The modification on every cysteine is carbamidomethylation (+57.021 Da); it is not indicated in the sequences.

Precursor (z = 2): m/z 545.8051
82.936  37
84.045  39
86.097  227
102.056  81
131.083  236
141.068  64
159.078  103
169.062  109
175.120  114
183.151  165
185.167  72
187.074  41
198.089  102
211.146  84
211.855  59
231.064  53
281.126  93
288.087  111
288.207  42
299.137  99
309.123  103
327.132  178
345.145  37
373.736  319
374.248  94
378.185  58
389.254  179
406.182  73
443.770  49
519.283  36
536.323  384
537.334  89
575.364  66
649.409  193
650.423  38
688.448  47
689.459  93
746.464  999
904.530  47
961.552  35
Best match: EGGTPLFTLR 99%
Modifications: none; Elemental formula: C49H79N13O15; Precursor error: +12.6 ppm; Matched intensity: 68%; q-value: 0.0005; Species: Homo sapiens; Precursor neutral mass: 1089.596 Da; Peptide ends: one end was not made by the enzyme
Explained peaks: 84.045 = E-H2O immonium; 86.097 = L/I immonium; 102.056 = a1; 159.078 = a2; 169.062 = b2-H2O; 175.120 = y1; 183.151 = int(PL-CO); 187.074 = b2; 211.146 = int(PL); 288.207 = y2; 327.132 = b4-H2O; 345.145 = b4; 373.736 = y6^2; 389.254 = y3; 443.770 = y8-H2O^2; 536.323 = y4; 649.409 = y5; 746.464 = y6; 904.530 = y8; 961.552 = y9

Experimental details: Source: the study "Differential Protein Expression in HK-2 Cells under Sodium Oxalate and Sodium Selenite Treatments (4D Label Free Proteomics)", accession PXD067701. The specimen is from Homo sapiens. Conditions of this sample: strain: HK-2; material: cells. Cleavage enzyme: trypsin. Instrument: Q Exactive (fragmentation by HCD).